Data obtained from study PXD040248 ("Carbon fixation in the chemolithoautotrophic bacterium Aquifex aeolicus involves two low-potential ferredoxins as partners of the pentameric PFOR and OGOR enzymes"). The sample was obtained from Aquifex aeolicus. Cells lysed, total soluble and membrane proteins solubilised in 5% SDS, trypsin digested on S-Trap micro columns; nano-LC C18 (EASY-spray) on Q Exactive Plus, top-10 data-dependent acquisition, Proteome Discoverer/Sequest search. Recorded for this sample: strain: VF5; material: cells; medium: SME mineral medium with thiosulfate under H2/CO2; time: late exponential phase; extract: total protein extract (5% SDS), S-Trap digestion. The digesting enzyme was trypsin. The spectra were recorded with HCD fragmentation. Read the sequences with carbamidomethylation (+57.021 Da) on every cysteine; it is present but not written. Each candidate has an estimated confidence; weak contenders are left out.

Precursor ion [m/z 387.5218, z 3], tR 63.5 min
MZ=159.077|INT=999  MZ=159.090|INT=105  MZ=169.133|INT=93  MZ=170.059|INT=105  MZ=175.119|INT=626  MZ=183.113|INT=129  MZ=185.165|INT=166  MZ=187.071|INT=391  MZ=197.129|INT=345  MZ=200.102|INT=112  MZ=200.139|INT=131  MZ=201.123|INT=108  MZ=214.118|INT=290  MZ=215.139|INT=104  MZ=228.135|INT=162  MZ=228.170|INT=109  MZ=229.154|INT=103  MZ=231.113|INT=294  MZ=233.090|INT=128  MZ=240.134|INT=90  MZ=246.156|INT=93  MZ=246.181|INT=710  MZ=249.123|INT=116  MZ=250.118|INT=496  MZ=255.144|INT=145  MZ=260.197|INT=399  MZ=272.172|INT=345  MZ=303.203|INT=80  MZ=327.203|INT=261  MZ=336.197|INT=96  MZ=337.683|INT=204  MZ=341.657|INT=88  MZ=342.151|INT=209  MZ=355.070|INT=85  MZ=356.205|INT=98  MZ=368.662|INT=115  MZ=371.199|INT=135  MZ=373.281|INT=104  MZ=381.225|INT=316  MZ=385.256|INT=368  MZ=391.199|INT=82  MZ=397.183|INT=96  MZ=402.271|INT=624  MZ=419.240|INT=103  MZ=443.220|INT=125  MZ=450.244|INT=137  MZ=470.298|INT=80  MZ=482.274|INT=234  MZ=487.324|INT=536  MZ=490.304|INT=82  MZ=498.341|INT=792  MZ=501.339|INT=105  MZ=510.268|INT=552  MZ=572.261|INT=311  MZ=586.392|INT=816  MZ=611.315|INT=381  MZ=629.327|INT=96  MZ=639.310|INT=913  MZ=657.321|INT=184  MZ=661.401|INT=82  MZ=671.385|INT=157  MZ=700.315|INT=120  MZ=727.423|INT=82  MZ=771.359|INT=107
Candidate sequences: {"EFLAQEMHR": "75%"}
Explained peaks:
mz,ion
175.119,y1
249.123,a2
341.657,y5-H2O(2+)
342.151,y5-NH3(2+)
443.220,y3
572.261,y4
700.315,y5
771.359,y6